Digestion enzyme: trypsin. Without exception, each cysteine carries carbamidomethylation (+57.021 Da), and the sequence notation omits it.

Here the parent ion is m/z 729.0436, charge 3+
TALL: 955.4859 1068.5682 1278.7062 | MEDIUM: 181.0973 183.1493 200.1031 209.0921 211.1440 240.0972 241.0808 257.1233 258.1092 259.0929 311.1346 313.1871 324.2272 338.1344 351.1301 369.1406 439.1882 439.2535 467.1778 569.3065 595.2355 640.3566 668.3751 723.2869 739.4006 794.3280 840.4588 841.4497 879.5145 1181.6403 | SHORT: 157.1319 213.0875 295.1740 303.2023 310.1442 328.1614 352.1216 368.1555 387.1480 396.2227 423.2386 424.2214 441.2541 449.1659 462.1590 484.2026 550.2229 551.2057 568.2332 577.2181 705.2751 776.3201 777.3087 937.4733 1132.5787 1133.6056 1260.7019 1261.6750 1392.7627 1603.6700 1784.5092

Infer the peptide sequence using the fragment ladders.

Precursor m/z 729.0436, charge 3+, neutral mass 2184.109 Da.

We read the y series from the C-terminus, starting from water plus a proton (19.018):
y ion 303.2023: +284.1845 = a gap consistent with K + R
y ion 569.3065: +266.1042 = a gap consistent with E + H
y ion 668.3751: +99.0686 = V
y ion 739.4006: +71.0255 = A
y ion 840.4588: +101.0582 = T
y ion 955.4859: +115.0271 = D
y ion 1068.5682: +113.0823 = L/I
y ion 1181.6403: +113.0721 = L/I
y ion 1278.7062: +97.0659 = P
Last y ion to whole peptide (MH+): 906.41 = a gap (residues unknown)

Beginning at a proton (1.007), read the b ions from the N-terminus:
b2 209.0921: +208.0848 = a gap consistent with A + H
b3 338.1344: +129.0423 = E
b4 467.1778: +129.0434 = E
b5 595.2355: +128.0577 = Q
b6 723.2869: +128.0514 = Q
b7 794.3280: +71.0411 = A

Given the precursor mass, the b ion at 794.3280 and the y ion at 1278.7062 break bonds that are 113.09 apart: L/I

Combined: [gap 208.0848]EEQQALPLLDTAV[gap 266.1042][gap 284.1845]. These steps give only the mass of each gap. L = Leu or Ile.

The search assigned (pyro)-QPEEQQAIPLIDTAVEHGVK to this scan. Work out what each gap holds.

The gap of 208.0848 is (pyro)-QP, calculated 208.085.
The gap of 266.1042 is EH, calculated 266.102.
The gap of 284.1845 is GVK, calculated 284.185.
Total: 2184.106 Da calculated, 2184.109 Da from the precursor.

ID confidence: confident
Peak assignments: 181.0973 -> a2 | 183.1493 -> IP-CO internal | 200.1031 -> QA internal | 209.0921 -> b2 | 211.1440 -> IP internal | 240.0972 -> EQ-H2O internal | 241.0808 -> EE-H2O internal | 257.1233 -> QQ internal | 258.1092 -> EQ internal | 259.0929 -> EE internal | 303.2023 -> y3 | 310.1442 -> a3 | 313.1871 -> QAI internal | 324.2272 -> IPL internal | 328.1614 -> QQA internal | 338.1344 -> b3 | 369.1406 -> EEQ-H2O internal | 387.1480 -> EEQ internal | 423.2386 -> y4-NH3 | 439.2535 -> PLID internal | 449.1659 -> b4-H2O | 467.1778 -> b4 | 484.2026 -> PEEQ internal | 569.3065 -> y5 | 577.2181 -> b5-H2O | 595.2355 -> b5 | 668.3751 -> y6 | 705.2751 -> b6-H2O | 723.2869 -> b6 | 739.4006 -> y7 | 776.3201 -> b7-H2O | 777.3087 -> b7-NH3 | 794.3280 -> b7 | 840.4588 -> y8 | 937.4733 -> y9-H2O | 955.4859 -> y9 | 1068.5682 -> y10 | 1181.6403 -> y11 | 1260.7019 -> y12-H2O | 1261.6750 -> y12-NH3 | 1278.7062 -> y12